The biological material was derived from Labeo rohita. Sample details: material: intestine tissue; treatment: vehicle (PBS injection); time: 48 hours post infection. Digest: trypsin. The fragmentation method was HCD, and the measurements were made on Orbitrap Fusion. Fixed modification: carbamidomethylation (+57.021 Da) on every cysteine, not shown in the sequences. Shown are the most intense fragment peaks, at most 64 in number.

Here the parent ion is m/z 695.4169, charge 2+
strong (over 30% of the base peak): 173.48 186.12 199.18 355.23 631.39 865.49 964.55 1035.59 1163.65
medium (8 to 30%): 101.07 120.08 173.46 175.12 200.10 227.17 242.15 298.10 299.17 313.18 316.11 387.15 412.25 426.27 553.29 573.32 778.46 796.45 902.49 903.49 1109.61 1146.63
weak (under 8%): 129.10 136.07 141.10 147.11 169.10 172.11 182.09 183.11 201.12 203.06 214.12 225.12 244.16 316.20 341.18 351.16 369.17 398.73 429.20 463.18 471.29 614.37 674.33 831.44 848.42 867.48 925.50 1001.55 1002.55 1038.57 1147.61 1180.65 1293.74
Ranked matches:
- ILQAVSFPFLVR (99%)
Precursor error: +0.9 ppm
Bond coverage: 7 of 11
Precursor neutral mass: 1388.819 Da
Residues the ladder does not order: P8-V11
Peak assignments:
ion	m/z
immonium Q	101.07
immonium F	120.08
int QA-CO	172.11
y1	175.12
a2	199.18
int QA	200.10
b2	227.17
int LQ	242.15
int QAV	299.17
int LQA	313.18
b3	355.23
int LQAV	412.25
b4	426.27
y10-H2O²⁺	573.32
y5-NH3	614.37
y5	631.39
y6	778.46
y7	865.49
y8	964.55
y9	1035.59
y10-NH3	1146.63
y10	1163.65
Likely co-fragmented peptide: NVFDEAILAALEPPETKPK [z=3] - y1 147.11, b2 214.12, y2 244.16, y7 796.45, y8 925.50, y9 1038.57, y10 1109.61, y11 1180.65, y12 1293.74